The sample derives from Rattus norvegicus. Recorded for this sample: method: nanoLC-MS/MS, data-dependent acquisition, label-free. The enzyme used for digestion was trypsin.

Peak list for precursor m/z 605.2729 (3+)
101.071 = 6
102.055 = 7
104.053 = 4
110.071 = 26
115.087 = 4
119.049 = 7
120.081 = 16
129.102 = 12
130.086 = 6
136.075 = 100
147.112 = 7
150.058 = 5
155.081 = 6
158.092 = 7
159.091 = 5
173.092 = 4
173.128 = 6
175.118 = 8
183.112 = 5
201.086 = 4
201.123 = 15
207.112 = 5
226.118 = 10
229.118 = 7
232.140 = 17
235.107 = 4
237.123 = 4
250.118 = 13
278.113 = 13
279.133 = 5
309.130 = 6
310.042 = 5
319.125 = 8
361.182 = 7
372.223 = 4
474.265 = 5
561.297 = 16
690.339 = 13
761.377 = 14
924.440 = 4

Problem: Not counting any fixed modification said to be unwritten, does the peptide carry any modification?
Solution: No modification to report.

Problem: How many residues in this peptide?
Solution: Residue count: 15.

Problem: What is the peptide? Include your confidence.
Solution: NYNYATYYAESLEGR, very high, 99%

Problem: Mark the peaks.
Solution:
175.118 → y1
232.140 → y2
361.182 → y3
474.265 → y4
561.297 → y5
690.339 → y6
761.377 → y7
924.440 → y8
278.113 → b2
158.092 → y1-17
250.118 → a2
155.081 → internal-AT-18
173.092 → internal-AT
173.128 → internal-SL-28
183.112 → internal-SL-18
201.086 → internal-AE
201.123 → internal-SL
207.112 → internal-YA-28
235.107 → internal-YA
102.055 → imm. E
136.075 → imm. Y

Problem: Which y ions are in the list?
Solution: y1, y2, y3, y4, y5, y6, y7 and y8.

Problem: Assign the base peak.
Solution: Assignment for m/z 136.075: imm. Y, i.e. the immonium ion of tyrosine.